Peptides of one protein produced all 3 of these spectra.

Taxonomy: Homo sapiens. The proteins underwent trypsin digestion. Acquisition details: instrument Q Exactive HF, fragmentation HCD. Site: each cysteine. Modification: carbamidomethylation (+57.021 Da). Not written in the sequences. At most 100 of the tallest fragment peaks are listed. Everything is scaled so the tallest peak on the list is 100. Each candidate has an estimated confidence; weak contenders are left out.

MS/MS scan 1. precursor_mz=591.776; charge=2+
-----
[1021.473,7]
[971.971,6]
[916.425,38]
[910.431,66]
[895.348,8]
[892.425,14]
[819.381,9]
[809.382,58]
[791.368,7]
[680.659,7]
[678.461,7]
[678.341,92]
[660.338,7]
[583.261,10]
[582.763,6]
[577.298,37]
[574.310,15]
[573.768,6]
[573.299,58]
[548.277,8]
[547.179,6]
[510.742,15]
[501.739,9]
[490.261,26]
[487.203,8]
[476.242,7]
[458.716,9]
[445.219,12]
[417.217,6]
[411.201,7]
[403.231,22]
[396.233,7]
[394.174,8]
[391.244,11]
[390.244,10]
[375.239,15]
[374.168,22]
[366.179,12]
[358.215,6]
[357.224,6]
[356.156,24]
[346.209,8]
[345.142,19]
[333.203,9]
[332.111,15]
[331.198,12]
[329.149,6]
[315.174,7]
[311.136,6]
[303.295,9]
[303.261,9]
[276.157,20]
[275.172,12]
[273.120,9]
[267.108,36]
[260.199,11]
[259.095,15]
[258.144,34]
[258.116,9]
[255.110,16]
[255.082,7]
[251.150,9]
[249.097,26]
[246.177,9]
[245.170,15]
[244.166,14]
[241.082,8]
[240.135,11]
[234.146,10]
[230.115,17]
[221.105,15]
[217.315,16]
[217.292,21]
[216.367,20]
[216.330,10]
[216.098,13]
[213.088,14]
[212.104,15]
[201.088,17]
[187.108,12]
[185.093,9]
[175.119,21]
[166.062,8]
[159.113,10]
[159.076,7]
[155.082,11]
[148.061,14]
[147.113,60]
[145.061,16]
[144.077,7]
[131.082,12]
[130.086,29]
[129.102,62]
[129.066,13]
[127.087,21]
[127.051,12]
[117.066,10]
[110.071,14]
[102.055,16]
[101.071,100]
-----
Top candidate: GSQTMTSSGAQK
Posterior probability: 99%
Could also be: none in contention
Labelled peaks: imm. Q 101.07 | a2 117.07 | b2-H2O 127.05 | y1-H2O 129.10 | y1-NH3 130.09 | b2 145.06 | y1 147.11 | internal SGA 216.10 | b3-H2O 255.11 | y2-NH3 258.14 | b3 273.12 | y2 275.17 | y3 346.21 | b4-H2O 356.16 | b4 374.17 | y4 403.23 | b5-H2O 487.20 | y5 490.26 | y10-H2O(2+) 510.74 | y6 577.30 | parent-NH3(2+) 583.26 | y7-H2O 660.34 | y7 678.34 | y8-H2O 791.37 | y8 809.38 | y9-H2O 892.43 | y9 910.43 | y10-NH3 1021.47

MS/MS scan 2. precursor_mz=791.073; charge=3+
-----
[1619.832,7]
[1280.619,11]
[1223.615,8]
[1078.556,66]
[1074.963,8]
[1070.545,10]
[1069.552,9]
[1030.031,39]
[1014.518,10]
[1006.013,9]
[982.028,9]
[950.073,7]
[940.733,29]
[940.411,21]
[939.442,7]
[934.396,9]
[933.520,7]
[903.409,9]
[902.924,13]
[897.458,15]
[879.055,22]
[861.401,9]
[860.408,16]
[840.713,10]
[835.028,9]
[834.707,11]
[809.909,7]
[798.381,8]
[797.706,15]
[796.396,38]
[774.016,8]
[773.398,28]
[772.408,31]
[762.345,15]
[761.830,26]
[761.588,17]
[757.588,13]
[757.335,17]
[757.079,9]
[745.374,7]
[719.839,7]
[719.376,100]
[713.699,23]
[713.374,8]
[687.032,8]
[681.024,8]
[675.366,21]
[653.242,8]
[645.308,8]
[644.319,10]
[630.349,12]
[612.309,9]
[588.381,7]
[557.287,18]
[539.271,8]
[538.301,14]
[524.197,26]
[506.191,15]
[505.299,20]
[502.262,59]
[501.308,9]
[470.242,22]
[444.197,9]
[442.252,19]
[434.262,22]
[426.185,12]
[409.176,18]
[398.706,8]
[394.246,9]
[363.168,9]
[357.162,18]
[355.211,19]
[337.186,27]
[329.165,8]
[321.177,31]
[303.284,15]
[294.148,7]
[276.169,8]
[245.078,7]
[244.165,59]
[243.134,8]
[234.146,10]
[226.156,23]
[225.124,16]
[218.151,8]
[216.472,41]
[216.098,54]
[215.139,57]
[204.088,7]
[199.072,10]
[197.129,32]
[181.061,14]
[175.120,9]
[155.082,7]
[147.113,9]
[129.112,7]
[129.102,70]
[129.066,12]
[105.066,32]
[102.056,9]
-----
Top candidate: SQPPGTGKPIQGPTQTPQTDHAK
Posterior probability: 99%
Could also be: none in contention
Labelled peaks: y1-H2O 129.10 | y1 147.11 | b2-NH3 199.07 | b2 216.10 | y2 218.15 | y3 355.21 | y7(2+) 398.71 | y4 470.24 | y11(2+) 612.31 | y21(3+) 719.38 | y7 796.40 | y15(2+) 809.91 | y8 897.46 | y20(2+) 1030.03 | y21-H2O(2+) 1069.55 | y21(2+) 1078.56 | y11 1223.62 | y12 1280.62

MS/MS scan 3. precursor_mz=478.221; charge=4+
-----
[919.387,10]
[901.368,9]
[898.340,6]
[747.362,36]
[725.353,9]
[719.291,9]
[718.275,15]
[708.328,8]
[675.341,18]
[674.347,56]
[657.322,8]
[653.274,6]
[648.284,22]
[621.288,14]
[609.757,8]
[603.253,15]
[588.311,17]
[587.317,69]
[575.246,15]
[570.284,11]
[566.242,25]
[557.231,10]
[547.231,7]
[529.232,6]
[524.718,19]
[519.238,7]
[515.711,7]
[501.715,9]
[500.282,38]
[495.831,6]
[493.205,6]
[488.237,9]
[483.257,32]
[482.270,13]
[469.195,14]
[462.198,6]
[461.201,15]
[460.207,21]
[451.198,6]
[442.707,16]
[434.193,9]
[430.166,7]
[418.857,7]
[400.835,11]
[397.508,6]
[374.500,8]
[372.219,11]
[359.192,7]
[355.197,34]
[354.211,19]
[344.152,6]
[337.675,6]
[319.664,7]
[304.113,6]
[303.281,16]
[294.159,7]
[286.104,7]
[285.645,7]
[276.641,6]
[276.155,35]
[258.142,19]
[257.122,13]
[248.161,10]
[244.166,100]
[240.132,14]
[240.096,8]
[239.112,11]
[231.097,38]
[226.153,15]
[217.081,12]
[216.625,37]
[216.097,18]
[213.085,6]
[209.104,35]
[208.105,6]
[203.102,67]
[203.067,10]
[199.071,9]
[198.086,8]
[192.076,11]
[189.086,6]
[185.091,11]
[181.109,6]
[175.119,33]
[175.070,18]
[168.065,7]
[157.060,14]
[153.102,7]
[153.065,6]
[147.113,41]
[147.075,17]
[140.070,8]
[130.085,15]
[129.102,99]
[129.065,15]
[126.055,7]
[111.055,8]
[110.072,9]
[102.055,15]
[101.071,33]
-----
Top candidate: TEKEDDKSDTSSSQQPK
Posterior probability: 99%
Could also be: none in contention
Labelled peaks: imm. Q 101.07 | imm. E 102.06 | y1-H2O 129.10 | y1-NH3 130.09 | internal SS-CO 147.08 | y1 147.11 | internal SS-H2O 157.06 | internal SS 175.07 | internal TS 189.09 | internal SQ-H2O 198.09 | internal DT-H2O 199.07 | internal SD 203.07 | a2 203.10 | b2-H2O 213.09 | internal SQ 216.10 | internal DT 217.08 | y2-H2O 226.15 | b2 231.10 | internal EK-H2O 240.13 | y2 244.17 | internal QQ 257.12 | internal EK 258.14 | y5-NH3(2+) 285.65 | internal SDT-H2O 286.10 | y5(2+) 294.16 | internal SDT 304.11 | y6(2+) 337.68 | y3-H2O 354.21 | y3-NH3 355.20 | b3 359.19 | y3 372.22 | y4-H2O 482.27 | y4-NH3 483.26 | b4 488.24 | y4 500.28 | b9-H2O(2+) 515.71 | b9(2+) 524.72 | b10-H2O(2+) 566.24 | y5-NH3 570.28 | b10(2+) 575.25 | y5 587.32 | b5 603.25 | b11-H2O(2+) 609.76 | b12-H2O(2+) 653.27 | y6-NH3 657.32 | y6 674.35 | b6 718.28

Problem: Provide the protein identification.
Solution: Protein piccolo (PCLO, Q9Y6V0).